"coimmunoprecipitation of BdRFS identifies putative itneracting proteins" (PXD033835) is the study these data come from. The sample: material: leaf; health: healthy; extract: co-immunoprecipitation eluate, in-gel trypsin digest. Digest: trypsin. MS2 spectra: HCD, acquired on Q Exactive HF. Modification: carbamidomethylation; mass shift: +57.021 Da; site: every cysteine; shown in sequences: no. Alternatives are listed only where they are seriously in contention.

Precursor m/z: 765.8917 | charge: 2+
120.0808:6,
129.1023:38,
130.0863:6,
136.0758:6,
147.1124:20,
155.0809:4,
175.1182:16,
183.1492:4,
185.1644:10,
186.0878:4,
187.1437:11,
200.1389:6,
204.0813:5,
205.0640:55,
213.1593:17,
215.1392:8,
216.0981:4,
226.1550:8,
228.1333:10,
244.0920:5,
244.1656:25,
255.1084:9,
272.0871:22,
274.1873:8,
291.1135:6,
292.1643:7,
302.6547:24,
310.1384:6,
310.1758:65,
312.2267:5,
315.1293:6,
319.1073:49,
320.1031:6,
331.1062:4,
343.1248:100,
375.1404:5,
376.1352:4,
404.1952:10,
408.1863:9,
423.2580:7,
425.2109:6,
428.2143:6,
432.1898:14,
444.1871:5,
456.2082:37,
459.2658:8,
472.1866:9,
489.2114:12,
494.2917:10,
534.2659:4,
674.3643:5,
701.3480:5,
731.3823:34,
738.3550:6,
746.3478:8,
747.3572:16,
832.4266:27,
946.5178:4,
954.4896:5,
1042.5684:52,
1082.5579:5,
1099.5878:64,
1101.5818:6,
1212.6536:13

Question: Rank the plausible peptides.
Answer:
#1 M[Oxidation]GNLGPLTGSQGQVR (very high)

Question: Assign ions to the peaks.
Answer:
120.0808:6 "n/a",
129.1023:38 "n/a",
130.0863:6 "n/a",
136.0758:6 "n/a",
147.1124:20 "n/a",
155.0809:4 "n/a",
175.1182:16 "y1",
183.1492:4 "n/a",
185.1644:10 "n/a",
186.0878:4 "n/a",
187.1437:11 "n/a",
200.1389:6 "n/a",
204.0813:5 "n/a",
205.0640:55 "b2",
213.1593:17 "n/a",
215.1392:8 "n/a",
216.0981:4 "n/a",
226.1550:8 "n/a",
228.1333:10 "n/a",
244.0920:5 "n/a",
244.1656:25 "n/a",
255.1084:9 "b3-CH4SO",
272.0871:22 "n/a",
274.1873:8 "y2",
291.1135:6 "a3",
292.1643:7 "n/a",
302.6547:24 "n/a",
310.1384:6 "n/a",
310.1758:65 "n/a",
312.2267:5 "n/a",
315.1293:6 "n/a",
319.1073:49 "b3",
320.1031:6 "n/a",
331.1062:4 "n/a",
343.1248:100 "n/a",
375.1404:5 "n/a",
376.1352:4 "n/a",
404.1952:10 "a4",
408.1863:9 "n/a",
423.2580:7 "n/a",
425.2109:6 "b5-CH4SO",
428.2143:6 "n/a",
432.1898:14 "b4",
444.1871:5 "n/a",
456.2082:37 "n/a",
459.2658:8 "y4",
472.1866:9 "b5-NH3",
489.2114:12 "b5",
494.2917:10 "n/a",
534.2659:4 "n/a",
674.3643:5 "y6",
701.3480:5 "n/a",
731.3823:34 "y7",
738.3550:6 "n/a",
746.3478:8 "n/a",
747.3572:16 "n/a",
832.4266:27 "y8",
946.5178:4 "n/a",
954.4896:5 "n/a",
1042.5684:52 "y10",
1082.5579:5 "y11-NH3",
1099.5878:64 "y11",
1101.5818:6 "n/a",
1212.6536:13 "y12"

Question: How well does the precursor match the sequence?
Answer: Calculation gives m/z 765.8883, hence an error of +4.5 ppm.

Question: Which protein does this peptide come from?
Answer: Peroxidase (BRADI_1g17870v3, A0A0Q3J9T8), residues 338 to 352.